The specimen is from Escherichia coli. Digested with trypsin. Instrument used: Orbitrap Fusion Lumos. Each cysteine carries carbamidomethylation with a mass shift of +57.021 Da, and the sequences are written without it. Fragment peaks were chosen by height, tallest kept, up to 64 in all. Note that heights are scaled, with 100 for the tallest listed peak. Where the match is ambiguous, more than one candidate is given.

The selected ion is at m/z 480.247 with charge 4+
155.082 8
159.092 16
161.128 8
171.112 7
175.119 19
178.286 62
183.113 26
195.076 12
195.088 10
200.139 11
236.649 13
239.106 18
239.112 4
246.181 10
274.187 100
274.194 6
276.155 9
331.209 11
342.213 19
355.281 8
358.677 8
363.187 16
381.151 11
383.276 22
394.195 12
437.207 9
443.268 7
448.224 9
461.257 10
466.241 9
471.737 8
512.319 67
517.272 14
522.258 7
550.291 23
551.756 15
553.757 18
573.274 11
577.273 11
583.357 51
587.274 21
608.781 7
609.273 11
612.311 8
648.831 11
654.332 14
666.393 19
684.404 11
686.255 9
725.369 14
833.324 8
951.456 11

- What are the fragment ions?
  175.119,y1 +R
274.187,y2 +V
517.272,y4 +QD
654.332,y5 +H
725.369,y6 +A
363.187,y6++
553.757,y9++ +FSM[Oxidation]
383.276,b3 +RLI
512.319,b4 +E
583.357,b5 +A
684.404,b6 +T
608.781,y10-H2O++
609.273,y10-NH3++
666.393,b6-H2O
355.281,a3
381.151,internal HQD

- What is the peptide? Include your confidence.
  {"RLIEATQFSM[Oxidation]AHQDVR": "very high, 99%"}

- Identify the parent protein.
  Beta sliding clamp (dnaN, P0A990), residues 137 to 152.

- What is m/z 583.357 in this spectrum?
  Ion: b5. m/z: 583.357. Corresponds to the first 5 residues (RLIEA), charge 1+.